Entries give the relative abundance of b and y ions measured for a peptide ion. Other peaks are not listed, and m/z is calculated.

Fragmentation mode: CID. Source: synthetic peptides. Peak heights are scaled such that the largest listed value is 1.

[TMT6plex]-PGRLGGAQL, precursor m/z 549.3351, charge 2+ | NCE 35
260.160 0.03 (y2+)
327.223 0.03 (b1+)
355.729 0.06 (b5++)
384.244 0.11 (b2+)
419.758 0.16 (b7++)
445.241 0.02 (y5+)
483.788 1.00 (b8++)
558.325 0.03 (y6+)
653.430 0.02 (b4+)
710.451 0.02 (b5+)
714.426 0.04 (y7+)
767.473 0.04 (b6+)
771.447 0.09 (y8+)
838.510 0.14 (b7+)
966.568 0.04 (b8+)

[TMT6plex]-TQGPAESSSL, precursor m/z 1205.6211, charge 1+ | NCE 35
459.276 0.25 (b2+)
516.298 0.18 (b3+)
613.351 0.03 (b4+)
684.388 0.26 (b5+)
690.330 0.06 (y7+)
747.352 0.07 (y8+)
813.430 1.00 (b6+)
875.411 0.08 (y9+)
900.462 0.41 (b7+)
987.494 0.37 (b8+)
1074.526 0.42 (b9+)

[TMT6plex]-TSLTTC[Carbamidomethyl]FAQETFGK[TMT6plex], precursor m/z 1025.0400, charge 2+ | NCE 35
331.218 0.18 (b1+)
376.276 0.22 (y1+)
418.250 0.39 (b2+)
433.297 0.61 (y2+)
531.334 0.52 (b3+)
580.366 0.51 (y3+)
632.382 0.58 (b4+)
681.413 1.00 (y4+)
733.429 0.37 (b5+)
810.456 0.59 (y5+)
893.460 0.50 (b6+)
938.514 0.59 (y6+)
1009.552 0.68 (y7+)
1040.528 0.44 (b7+)
1111.566 0.66 (b8+)
1156.620 0.66 (y8+)
1239.624 0.55 (b9+)
1316.651 0.73 (y9+)
1368.667 0.66 (b10+)
1417.698 0.73 (y10+)
1469.714 0.26 (b11+)
1518.746 0.69 (y11+)
1616.783 0.17 (b12+)
1631.830 0.18 (y12+)
1673.804 0.14 (b13+)
1718.862 0.30 (y13+)

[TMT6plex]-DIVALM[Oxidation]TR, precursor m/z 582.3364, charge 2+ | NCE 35
175.119 0.29 (y1+)
276.167 0.17 (y2+)
304.165 0.02 (y5++)
345.197 1.00 (b1+)
353.699 0.01 (y6++)
423.202 0.05 (y3+)
458.281 0.50 (b2+)
536.286 0.25 (y4+)
557.350 0.69 (b3+)
607.323 0.27 (y5+)
628.387 0.74 (b4+)
706.392 0.43 (y6+)
741.471 0.95 (b5+)
819.476 0.61 (y7+)
888.506 0.39 (b6+)
989.554 0.52 (b7+)